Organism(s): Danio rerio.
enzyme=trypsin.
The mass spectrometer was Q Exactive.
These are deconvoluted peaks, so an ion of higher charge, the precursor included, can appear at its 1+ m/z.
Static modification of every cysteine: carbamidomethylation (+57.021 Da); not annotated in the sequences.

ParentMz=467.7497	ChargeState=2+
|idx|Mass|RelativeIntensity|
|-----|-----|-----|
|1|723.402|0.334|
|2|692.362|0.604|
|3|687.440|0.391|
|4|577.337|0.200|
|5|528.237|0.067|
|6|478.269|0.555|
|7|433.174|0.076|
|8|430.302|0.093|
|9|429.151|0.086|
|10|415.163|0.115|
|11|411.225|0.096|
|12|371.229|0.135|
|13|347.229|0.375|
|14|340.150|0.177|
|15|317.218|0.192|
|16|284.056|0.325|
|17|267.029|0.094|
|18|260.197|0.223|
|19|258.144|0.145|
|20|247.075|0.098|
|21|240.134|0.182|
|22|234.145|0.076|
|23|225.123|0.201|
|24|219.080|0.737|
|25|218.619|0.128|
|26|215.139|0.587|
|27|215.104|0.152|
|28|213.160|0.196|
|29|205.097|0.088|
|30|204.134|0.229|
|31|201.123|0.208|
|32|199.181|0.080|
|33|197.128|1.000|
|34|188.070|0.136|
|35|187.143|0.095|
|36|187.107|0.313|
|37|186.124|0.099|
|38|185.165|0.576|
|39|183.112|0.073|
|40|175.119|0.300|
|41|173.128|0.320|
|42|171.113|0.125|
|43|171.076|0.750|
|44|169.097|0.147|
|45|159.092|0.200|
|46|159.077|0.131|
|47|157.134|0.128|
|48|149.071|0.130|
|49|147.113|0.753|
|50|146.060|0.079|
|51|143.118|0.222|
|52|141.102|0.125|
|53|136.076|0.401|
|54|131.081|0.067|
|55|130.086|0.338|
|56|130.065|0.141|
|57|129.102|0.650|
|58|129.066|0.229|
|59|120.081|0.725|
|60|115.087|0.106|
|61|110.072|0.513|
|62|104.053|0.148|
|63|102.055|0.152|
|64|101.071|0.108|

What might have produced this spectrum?
EIDVMSIK [99%]

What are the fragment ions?
147.113 = y1, 260.197 = y2, 347.229 = y3, 478.269 = y4, 577.337 = y5, 692.362 = y6, 129.102 = y1-H2O, 130.086 = y1-NH3, 225.123 = b2-H2O, 340.150 = b3-H2O, 102.055 = a1, 215.139 = a2, 433.174 = int(DVMS), 104.053 = immonium M

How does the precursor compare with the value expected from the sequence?
Using the theoretical m/z of 467.7493, one obtains an error of +0.8 ppm.

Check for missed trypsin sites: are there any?
It has none.